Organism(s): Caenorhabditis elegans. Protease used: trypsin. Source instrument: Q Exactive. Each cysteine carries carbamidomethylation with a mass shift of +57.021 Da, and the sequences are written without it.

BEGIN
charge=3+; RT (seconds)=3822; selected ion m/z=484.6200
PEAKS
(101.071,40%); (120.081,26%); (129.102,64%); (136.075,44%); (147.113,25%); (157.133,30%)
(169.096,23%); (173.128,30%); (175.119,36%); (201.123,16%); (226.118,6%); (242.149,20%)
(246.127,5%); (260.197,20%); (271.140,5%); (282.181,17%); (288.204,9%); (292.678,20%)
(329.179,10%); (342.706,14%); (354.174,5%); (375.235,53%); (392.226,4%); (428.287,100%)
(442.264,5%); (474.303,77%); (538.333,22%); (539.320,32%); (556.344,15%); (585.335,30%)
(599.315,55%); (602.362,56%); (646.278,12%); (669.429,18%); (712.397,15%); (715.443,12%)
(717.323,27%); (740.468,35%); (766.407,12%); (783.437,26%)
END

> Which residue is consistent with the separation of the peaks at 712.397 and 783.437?
The match is alanine (A): gap 71.040, residue mass 71.037.

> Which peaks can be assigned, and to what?
y1 at 147.11; y2 at 260.20; y4 at 428.29; y5 at 556.34; y6 at 669.43; y7 at 740.47; b3 at 271.14; b6 at 599.32; b7 at 712.40; b8 at 783.44; b8++ at 392.23; y1-H2O at 129.10; y5-NH3 at 539.32; b8-NH3 at 766.41; int(PAL) at 282.18; int(KEA) at 329.18; int(KEAI) at 442.26; immonium Q at 101.07

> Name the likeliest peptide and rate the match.
GNVKEAIALQPALK
Probability: 90%
Probable co-eluting peptide: ENKEYALQVSIR [z=3] - y1 at 175.12; y2 at 288.20; y3 at 375.24; y4 at 474.30; y5 at 602.36; y6 at 715.44